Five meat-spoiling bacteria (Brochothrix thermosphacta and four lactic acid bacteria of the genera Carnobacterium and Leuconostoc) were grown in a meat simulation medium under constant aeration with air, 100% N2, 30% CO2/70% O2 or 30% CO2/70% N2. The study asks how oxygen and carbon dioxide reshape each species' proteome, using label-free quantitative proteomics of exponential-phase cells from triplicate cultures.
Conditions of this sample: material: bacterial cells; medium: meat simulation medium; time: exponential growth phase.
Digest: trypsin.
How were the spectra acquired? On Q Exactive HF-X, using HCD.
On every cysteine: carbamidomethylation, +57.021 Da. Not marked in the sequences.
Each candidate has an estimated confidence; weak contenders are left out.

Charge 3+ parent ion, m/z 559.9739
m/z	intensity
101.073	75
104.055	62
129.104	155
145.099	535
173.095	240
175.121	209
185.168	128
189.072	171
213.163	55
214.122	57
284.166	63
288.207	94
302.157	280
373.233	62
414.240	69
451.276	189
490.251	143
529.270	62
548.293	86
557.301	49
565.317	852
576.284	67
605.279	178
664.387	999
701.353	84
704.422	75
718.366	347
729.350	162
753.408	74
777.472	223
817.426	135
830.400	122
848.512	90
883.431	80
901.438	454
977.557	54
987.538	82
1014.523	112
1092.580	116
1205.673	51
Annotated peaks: y1+ (175.12), y2+ (288.21), y3+ (451.28), y4+ (565.32), y5+ (664.39), y6+ (777.47), y7+ (848.51), y8+ (977.56), y9+ (1092.58), y10+ (1205.67), y13++ (753.41), b2+ (173.10), b7+ (701.35), b8+ (830.40), b9+ (901.44), b10+ (1014.52), b11++ (557.30), y4-NH3+ (548.29), b9-H2O+ (883.43), a2+ (145.10), internal IV-CO (185.17), internal IV (213.16), internal VN (214.12), internal GDKL (414.24)
Sequence: TAGDKLDEAIVNYIR (99%)
Modified residues: none; Chemical formula: C73H120N20O25; Calculated mass: 1676.8733 Da; Error: +15.8 ppm; Explained intensity: 70%; Bonds covered: 11 of 14; From protein: Cell shape-determining protein MreB (mreB, A0A1D2KDI7); Species: Brochothrix thermosphacta
Further peaks fit a co-eluting peptide: MGLVLDMSPR (2+), giving b2+ (189.07), b3+ (302.16), y4+ (490.25), y5+ (605.28), y6+ (718.37), y9+ (987.54)